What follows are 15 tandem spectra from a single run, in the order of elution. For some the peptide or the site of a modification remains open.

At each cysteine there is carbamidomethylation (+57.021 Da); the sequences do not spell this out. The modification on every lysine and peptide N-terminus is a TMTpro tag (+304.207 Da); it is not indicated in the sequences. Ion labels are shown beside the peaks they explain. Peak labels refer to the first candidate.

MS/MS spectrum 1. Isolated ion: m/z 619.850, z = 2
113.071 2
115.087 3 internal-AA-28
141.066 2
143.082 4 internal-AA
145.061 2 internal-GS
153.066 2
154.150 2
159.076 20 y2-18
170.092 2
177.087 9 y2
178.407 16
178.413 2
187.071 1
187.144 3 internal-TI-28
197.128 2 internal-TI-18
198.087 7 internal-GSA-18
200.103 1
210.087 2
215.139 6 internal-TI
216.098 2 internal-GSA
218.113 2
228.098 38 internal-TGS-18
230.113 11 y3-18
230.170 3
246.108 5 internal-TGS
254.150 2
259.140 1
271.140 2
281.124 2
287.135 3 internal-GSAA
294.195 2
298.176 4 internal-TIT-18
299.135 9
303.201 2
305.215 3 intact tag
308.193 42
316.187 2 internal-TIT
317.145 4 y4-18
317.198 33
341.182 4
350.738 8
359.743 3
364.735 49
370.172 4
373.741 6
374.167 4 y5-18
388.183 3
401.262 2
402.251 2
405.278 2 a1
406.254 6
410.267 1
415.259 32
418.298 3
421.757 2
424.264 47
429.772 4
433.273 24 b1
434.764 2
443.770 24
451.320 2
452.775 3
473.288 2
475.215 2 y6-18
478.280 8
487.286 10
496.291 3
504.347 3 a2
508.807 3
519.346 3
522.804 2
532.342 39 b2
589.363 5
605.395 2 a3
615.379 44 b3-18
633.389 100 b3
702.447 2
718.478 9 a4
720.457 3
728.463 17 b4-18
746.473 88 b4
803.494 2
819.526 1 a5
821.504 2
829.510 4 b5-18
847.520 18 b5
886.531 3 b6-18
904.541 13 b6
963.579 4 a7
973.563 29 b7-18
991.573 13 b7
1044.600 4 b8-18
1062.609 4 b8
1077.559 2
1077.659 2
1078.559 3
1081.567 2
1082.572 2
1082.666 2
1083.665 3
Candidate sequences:
1) QVTITGSAAS, probability 0.99
PTMs: only the fixed ones; Molecular formula: C46[13C]7H92N12[15N]2O19; Monoisotopic mass: 1237.6839 Da; Order not fixed by the main ion series: A9-S10

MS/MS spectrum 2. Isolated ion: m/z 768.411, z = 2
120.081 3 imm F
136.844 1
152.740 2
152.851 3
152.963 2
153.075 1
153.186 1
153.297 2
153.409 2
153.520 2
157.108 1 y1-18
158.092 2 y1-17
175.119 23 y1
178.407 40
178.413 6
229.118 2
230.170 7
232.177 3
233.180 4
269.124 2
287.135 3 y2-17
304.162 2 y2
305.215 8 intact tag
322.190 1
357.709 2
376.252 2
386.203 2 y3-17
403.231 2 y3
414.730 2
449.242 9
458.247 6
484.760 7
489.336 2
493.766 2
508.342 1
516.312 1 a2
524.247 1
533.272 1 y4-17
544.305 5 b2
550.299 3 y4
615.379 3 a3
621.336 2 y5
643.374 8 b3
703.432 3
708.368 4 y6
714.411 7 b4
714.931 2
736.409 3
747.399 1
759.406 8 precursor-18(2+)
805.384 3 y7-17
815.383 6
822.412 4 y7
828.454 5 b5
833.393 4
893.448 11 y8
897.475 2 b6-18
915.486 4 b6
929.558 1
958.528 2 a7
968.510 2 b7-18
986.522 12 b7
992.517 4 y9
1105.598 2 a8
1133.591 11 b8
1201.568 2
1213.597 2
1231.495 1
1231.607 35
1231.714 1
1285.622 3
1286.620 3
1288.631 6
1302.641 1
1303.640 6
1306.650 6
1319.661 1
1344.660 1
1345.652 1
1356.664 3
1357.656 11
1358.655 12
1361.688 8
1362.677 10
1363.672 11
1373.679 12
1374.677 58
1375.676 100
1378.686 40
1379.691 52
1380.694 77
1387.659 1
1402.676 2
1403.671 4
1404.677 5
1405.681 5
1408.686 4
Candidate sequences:
1) E(-h2o)QVANSAFVER, probability 0.90
PTMs: dehydration on E1; Molecular formula: C61[13C]7H107N17[15N]2O21; Monoisotopic mass: 1534.8064 Da; Order not fixed by the main ion series: E1-Q2

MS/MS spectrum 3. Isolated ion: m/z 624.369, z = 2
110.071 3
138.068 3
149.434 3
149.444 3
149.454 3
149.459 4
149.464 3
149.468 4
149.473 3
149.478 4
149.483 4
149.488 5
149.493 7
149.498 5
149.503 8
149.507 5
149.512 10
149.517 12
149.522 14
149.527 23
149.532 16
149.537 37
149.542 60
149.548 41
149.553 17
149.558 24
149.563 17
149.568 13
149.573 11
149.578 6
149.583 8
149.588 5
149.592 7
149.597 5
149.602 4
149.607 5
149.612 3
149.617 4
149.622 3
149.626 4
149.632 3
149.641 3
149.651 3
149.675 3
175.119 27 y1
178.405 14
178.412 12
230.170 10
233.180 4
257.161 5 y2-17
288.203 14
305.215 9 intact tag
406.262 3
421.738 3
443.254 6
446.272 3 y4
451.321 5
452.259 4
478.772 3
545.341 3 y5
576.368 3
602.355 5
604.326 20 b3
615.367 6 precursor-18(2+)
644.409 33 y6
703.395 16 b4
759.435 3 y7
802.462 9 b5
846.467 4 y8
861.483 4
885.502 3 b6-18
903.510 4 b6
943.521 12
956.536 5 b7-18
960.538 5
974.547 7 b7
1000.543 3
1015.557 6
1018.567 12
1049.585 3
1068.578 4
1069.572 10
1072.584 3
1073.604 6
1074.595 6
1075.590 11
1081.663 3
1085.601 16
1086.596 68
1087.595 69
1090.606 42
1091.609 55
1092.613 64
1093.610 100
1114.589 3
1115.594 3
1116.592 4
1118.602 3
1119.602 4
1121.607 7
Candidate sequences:
1) PSDVVTAVR, probability 0.90
PTMs: only the fixed ones; Molecular formula: C48[13C]7H95N13[15N]2O17; Monoisotopic mass: 1246.7206 Da; Protein's organism: Homo sapiens; Order not fixed by the main ion series: none

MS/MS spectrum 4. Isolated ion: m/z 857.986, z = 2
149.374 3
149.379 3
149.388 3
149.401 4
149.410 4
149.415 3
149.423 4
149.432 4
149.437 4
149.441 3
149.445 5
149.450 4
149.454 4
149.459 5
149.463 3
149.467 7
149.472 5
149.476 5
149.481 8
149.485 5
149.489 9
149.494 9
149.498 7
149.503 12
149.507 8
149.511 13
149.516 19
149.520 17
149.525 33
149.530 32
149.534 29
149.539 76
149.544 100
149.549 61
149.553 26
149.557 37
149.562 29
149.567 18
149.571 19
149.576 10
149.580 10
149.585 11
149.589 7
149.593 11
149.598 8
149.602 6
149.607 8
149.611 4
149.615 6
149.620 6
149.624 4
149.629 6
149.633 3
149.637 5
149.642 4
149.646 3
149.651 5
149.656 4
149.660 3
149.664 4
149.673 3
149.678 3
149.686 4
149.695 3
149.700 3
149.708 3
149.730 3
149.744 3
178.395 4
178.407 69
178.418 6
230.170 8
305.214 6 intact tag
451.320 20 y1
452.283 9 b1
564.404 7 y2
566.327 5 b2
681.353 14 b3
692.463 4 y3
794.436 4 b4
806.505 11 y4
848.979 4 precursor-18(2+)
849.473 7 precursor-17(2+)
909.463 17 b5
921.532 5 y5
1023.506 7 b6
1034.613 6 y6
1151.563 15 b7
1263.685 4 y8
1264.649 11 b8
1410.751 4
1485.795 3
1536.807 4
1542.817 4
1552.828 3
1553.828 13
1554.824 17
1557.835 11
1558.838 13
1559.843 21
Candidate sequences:
1) FNDLDNQIK, probability 0.90
PTMs: only the fixed ones; Molecular formula: C64[13C]14H125N15[15N]4O23; Monoisotopic mass: 1713.9547 Da; Protein's organism: Homo sapiens; Order not fixed by the main ion series: none

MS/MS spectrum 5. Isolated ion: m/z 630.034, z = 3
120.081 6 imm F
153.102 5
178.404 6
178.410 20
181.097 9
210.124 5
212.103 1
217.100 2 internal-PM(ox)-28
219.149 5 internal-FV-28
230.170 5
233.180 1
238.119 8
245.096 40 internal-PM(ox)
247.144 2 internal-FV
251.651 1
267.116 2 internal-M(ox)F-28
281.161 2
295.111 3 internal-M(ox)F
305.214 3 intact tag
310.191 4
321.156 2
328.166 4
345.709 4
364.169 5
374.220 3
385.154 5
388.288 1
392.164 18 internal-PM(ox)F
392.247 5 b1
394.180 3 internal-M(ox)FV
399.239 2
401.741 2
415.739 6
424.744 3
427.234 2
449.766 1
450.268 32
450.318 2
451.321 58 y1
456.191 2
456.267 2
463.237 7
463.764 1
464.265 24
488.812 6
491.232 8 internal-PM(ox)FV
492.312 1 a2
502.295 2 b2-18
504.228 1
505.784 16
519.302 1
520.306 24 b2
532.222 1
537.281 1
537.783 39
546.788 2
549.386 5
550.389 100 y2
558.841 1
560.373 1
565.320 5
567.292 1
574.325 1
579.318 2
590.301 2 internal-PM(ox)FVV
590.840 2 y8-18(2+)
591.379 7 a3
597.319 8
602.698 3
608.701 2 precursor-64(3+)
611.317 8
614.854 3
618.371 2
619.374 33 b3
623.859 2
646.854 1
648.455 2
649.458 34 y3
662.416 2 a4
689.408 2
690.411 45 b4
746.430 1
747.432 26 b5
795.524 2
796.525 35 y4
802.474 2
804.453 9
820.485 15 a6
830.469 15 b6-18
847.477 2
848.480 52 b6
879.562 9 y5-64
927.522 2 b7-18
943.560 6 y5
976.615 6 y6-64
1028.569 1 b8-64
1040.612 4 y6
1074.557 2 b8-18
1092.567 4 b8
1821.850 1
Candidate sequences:
1) SQVAGTPM(ox)FVVK, probability 0.99
PTMs: oxidation on M8; Molecular formula: C73[13C]14H144N16[15N]4O23S; Monoisotopic mass: 1887.0785 Da; Protein's organism: Homo sapiens; Order not fixed by the main ion series: none

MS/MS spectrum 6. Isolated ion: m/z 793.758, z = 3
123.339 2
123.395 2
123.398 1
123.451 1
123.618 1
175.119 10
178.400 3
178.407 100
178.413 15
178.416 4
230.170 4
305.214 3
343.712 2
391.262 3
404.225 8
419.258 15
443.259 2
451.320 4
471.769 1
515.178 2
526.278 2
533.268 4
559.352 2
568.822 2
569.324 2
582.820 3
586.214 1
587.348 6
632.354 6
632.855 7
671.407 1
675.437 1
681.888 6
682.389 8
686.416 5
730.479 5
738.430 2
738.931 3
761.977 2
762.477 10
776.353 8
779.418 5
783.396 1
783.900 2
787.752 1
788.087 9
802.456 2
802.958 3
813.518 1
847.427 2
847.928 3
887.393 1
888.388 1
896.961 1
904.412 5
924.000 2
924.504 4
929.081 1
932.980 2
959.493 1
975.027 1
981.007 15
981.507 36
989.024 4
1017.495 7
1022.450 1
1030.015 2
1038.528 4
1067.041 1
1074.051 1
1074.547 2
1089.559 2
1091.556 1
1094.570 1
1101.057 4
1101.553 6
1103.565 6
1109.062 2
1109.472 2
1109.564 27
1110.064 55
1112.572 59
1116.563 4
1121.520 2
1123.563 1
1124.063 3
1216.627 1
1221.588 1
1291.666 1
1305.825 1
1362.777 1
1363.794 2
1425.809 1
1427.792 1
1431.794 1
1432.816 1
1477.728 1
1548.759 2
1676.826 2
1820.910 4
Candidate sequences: none found

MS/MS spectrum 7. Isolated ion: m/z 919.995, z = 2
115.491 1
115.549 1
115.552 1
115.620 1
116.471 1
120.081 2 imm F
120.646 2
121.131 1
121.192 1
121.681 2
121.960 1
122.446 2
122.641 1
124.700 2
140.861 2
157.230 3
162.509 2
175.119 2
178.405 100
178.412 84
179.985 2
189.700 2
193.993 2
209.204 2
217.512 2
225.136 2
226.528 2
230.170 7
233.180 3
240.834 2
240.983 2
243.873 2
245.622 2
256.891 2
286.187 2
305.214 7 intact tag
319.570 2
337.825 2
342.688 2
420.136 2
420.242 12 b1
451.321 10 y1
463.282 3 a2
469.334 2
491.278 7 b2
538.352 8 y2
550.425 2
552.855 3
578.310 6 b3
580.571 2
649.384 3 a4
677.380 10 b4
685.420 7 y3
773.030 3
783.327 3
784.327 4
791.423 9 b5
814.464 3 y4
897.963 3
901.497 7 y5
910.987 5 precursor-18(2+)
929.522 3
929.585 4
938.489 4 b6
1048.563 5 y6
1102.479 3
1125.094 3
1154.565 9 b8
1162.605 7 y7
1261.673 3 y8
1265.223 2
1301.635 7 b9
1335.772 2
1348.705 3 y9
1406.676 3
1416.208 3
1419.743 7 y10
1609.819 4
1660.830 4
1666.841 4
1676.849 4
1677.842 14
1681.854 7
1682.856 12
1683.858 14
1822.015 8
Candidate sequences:
1) DASVNFSEFSK, probability 0.99
PTMs: only the fixed ones; Molecular formula: C70[13C]14H129N15[15N]4O26; Monoisotopic mass: 1837.9707 Da; Protein's organism: Homo sapiens; Order not fixed by the main ion series: none

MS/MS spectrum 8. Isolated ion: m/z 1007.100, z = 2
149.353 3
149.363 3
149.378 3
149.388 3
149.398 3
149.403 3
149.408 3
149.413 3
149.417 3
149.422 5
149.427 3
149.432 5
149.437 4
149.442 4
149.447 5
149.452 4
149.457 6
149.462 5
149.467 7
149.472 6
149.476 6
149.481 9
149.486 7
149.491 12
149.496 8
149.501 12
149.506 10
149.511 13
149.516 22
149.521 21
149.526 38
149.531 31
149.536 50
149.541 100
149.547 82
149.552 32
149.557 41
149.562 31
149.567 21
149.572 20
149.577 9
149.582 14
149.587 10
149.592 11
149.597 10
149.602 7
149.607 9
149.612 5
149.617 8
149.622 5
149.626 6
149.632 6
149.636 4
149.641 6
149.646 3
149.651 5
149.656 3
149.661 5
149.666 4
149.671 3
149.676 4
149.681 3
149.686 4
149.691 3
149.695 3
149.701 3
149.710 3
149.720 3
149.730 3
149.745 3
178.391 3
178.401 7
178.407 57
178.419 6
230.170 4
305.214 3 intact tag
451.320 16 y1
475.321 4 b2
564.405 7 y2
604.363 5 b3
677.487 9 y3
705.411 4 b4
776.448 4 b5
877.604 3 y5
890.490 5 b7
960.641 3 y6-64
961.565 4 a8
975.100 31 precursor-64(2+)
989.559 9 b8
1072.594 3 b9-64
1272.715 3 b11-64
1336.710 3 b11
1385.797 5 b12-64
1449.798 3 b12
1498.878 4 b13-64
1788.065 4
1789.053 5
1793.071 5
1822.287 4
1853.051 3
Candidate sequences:
1) GIETAGGVM(ox)TVLIK, probability 0.90
PTMs: oxidation on M9; Molecular formula: C77[13C]14H159N17[15N]4O26S; Monoisotopic mass: 2012.1837 Da; Protein's organism: Homo sapiens; Order not fixed by the main ion series: G1-I2, T10-V11

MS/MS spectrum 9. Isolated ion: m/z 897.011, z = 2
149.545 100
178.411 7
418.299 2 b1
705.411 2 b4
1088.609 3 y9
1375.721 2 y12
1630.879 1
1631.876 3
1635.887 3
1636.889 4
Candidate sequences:
1) LSAEPELQYVALR, probability 0.60

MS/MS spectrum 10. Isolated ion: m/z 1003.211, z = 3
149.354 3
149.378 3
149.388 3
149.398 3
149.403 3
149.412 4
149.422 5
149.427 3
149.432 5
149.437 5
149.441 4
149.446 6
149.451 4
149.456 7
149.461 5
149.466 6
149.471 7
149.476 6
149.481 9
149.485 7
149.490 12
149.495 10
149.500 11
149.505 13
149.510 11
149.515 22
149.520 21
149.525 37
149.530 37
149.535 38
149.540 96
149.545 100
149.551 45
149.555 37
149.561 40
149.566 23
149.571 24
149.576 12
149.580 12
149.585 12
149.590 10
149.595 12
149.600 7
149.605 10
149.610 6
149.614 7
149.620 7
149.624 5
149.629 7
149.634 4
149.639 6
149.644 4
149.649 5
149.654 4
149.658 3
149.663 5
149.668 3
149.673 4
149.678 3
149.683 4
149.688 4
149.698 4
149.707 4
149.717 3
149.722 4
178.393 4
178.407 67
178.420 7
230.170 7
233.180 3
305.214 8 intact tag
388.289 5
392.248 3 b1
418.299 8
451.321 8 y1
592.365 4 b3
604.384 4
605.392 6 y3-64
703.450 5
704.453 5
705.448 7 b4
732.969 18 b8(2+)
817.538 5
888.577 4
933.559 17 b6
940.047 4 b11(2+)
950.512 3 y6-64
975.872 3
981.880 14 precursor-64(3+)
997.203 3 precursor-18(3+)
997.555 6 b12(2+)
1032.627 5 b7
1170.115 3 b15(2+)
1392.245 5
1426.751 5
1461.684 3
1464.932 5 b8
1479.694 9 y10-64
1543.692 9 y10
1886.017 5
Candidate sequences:
1) SSILLDVKPW(ox)DDETDM(ox)AK, probability 0.30
2) SSILLDVKP(ox)WDDETDM(ox)AK, probability 0.05
Too few site-determining ions to place the modification firmly.

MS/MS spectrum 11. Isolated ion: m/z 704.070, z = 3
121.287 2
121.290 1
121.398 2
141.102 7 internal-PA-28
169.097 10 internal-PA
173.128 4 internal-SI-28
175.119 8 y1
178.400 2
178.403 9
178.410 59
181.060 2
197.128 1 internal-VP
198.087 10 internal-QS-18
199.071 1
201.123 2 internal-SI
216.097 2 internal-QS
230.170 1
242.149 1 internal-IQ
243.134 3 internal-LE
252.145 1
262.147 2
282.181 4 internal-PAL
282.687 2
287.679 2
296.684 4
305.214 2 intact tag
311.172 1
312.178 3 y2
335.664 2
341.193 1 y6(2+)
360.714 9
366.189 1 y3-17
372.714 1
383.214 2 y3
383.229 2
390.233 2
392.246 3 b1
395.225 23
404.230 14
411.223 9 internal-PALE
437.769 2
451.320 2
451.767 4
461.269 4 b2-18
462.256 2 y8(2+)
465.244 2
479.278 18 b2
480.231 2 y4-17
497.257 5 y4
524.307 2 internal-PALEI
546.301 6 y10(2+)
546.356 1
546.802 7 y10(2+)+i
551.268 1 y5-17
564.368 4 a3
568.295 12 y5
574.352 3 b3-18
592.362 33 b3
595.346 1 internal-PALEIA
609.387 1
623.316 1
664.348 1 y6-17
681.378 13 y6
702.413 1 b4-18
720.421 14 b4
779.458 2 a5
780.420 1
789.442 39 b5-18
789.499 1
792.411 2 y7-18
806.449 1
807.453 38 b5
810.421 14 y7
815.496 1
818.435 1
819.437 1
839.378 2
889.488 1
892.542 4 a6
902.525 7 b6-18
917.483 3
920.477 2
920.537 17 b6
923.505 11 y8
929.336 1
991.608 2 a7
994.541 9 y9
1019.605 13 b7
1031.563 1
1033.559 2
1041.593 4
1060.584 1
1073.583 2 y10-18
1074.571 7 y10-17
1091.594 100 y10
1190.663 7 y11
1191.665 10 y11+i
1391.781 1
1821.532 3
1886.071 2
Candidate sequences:
1) SSIQSIVPALEIANAHR, probability 0.99
PTMs: only the fixed ones; Molecular formula: C86[13C]7H157N25[15N]2O28; Monoisotopic mass: 2109.1867 Da; Protein's organism: Homo sapiens; Order not fixed by the main ion series: none

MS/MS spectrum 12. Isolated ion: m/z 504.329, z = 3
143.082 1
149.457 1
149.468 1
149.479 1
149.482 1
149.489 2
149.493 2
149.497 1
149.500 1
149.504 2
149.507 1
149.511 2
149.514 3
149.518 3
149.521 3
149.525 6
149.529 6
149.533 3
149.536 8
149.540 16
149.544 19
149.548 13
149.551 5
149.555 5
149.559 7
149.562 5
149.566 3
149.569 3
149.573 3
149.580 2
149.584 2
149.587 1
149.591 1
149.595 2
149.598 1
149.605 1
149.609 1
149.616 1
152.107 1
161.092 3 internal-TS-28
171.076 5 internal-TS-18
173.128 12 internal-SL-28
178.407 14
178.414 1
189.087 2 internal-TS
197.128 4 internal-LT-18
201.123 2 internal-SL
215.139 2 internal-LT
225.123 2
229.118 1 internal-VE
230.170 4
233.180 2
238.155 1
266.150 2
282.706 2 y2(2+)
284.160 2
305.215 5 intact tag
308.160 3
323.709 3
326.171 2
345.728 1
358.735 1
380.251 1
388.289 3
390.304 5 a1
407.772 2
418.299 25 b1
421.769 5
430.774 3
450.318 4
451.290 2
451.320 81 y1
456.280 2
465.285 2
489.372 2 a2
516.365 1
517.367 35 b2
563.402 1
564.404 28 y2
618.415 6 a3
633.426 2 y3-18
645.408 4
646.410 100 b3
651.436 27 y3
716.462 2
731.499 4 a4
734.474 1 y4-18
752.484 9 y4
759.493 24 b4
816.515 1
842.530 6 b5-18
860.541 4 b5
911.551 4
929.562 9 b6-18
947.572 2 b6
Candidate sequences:
1) LVELTSLK, probability 0.99
PTMs: only the fixed ones; Molecular formula: C57[13C]14H125N11[15N]4O19; Monoisotopic mass: 1509.9627 Da; Protein's organism: Homo sapiens; Order not fixed by the main ion series: none

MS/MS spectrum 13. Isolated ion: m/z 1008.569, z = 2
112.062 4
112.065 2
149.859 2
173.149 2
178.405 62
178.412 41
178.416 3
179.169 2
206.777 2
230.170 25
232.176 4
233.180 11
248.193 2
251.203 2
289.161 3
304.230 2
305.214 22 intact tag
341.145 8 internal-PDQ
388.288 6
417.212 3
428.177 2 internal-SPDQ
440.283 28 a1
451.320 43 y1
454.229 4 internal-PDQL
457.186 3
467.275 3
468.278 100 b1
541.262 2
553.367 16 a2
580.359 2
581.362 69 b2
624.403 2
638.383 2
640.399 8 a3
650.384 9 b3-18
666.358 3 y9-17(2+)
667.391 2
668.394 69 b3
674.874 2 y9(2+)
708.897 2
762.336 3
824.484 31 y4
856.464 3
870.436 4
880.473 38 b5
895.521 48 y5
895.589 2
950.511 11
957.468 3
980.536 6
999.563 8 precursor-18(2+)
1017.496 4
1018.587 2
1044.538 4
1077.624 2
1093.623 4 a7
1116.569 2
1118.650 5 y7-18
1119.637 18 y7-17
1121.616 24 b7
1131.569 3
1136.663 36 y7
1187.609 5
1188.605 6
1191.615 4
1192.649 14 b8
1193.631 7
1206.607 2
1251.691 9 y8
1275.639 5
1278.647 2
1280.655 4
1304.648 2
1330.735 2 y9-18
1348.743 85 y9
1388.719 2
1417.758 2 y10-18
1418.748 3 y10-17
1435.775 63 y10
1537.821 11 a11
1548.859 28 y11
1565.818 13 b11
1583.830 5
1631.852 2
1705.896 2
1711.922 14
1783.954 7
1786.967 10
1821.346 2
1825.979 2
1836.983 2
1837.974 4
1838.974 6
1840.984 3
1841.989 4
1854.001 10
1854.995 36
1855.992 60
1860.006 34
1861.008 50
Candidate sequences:
1) YISPDQLAD(-h2o)LYK, probability 0.85
PTMs: dehydration on D9; Molecular formula: C82[13C]14H148N16[15N]4O26; Monoisotopic mass: 2015.1225 Da; Protein's organism: Homo sapiens; Order not fixed by the main ion series: Q6-L7, D9-Y11

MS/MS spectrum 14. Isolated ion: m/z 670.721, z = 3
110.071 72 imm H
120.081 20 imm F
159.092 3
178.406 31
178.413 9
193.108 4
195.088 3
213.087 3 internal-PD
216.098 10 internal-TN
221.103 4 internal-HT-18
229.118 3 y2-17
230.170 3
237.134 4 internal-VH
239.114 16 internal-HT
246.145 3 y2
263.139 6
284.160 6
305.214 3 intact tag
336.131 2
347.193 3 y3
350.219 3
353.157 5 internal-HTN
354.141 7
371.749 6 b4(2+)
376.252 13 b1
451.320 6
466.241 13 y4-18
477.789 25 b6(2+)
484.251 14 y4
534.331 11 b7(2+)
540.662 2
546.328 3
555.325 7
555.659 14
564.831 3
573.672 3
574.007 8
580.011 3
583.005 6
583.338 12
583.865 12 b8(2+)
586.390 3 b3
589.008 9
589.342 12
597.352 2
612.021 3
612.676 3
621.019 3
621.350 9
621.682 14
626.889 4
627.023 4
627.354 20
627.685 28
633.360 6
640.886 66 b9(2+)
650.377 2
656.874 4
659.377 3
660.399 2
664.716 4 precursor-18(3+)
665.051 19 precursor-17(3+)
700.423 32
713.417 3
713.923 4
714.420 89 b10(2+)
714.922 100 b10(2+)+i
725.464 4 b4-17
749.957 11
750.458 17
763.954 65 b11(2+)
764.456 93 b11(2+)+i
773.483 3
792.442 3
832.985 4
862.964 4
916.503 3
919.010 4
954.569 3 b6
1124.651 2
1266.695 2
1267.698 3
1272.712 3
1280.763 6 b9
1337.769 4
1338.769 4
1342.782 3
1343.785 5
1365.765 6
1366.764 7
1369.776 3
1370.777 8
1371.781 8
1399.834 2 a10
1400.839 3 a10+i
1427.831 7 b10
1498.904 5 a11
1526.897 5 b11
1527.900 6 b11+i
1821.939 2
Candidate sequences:
1) APIRPDIVNFVHTNL, probability 0.99
PTMs: only the fixed ones; Molecular formula: C86[13C]7H149N23[15N]2O24; Monoisotopic mass: 2009.1383 Da; Protein's organism: Homo sapiens; Order not fixed by the main ion series: P2-I3, P5-D6, N14-L15

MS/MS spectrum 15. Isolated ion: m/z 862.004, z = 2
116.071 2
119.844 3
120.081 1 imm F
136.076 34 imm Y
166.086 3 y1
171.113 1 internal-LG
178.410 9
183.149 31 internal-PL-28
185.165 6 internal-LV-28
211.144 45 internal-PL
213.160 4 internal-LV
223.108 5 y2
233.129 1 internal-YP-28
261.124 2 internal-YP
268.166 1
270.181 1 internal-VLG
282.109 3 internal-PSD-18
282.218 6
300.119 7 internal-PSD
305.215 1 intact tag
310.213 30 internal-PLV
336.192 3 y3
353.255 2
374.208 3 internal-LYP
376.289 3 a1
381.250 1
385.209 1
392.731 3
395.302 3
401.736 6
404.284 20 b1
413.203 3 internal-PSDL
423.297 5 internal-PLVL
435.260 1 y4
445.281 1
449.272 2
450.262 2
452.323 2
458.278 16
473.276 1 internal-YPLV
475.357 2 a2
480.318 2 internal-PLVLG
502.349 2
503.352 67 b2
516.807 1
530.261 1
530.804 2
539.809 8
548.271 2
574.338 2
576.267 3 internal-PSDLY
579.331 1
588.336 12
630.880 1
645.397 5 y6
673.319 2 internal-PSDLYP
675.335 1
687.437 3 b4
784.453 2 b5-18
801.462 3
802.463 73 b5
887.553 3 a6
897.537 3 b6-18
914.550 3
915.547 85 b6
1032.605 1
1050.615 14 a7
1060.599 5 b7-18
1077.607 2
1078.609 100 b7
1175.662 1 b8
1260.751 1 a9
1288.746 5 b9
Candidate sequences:
1) VVPSDLYPLVLGF, probability 0.99
PTMs: only the fixed ones; Molecular formula: C78[13C]7H132N14[15N]2O21; Monoisotopic mass: 1721.9928 Da; Protein's organism: Homo sapiens; Order not fixed by the main ion series: P3-S4

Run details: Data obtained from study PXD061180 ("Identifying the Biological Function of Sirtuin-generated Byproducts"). Derived from Homo sapiens. Conditions of this sample: strain: HCT116; material: cell lysate; extract: soluble fraction after 48-58 °C heat gradient; multiplexed treatments: water control, O-acetyl-ADP-ribose, ADP-ribose, nicotinamide, NAD, AMP (1 mM each). Cleaved with trypsin. Instrument used: Orbitrap Fusion Lumos. Fragmentation used: HCD.